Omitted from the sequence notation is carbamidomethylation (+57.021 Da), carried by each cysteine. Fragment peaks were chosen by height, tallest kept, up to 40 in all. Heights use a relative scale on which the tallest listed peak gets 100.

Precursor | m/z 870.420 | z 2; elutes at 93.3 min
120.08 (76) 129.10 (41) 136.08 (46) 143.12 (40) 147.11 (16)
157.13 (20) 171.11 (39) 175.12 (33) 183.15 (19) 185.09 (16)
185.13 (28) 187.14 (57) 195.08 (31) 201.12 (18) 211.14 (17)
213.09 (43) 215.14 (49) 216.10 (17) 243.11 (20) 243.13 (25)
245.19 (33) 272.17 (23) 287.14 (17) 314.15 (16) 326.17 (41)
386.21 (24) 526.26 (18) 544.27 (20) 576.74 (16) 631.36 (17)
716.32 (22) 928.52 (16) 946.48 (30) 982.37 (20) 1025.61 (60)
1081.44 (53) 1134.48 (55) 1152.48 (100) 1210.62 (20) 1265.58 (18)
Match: AVSGASAGDYSDAIETLL, highly likely
Elemental formula: C74H118N18O30
Matched intensity: 40%
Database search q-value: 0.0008
Protein match: Cleavage and polyadenylation specificity factor subunit 7 (CPSF7, Q8N684)
Termini: one end was not made by the enzyme
Order taken from the database: A1-V2, S3-A5, S6-A7, G8-D9, Y10-D12, E15-T16
Fragment annotation: 136.08 is immonium Y | 143.12 is a2 | 171.11 is b2 | 216.10 is SGA internal | 245.19 is y2 | 287.14 is GASA internal | 386.21 is b5 | 526.26 is b7-H2O | 544.27 is b7 | 716.32 is b9 | 1081.44 is b12 | 1134.48 is b13-H2O | 1152.48 is b13 | 1265.58 is b14

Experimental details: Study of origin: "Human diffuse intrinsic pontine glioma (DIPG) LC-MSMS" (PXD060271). Derived from Homo sapiens. Recorded for this sample: material: cells; extract: anti-Flag immunoprecipitation. The proteins were cleaved with trypsin. Spectra were acquired by HCD fragmentation; the instrument was Q Exactive HF.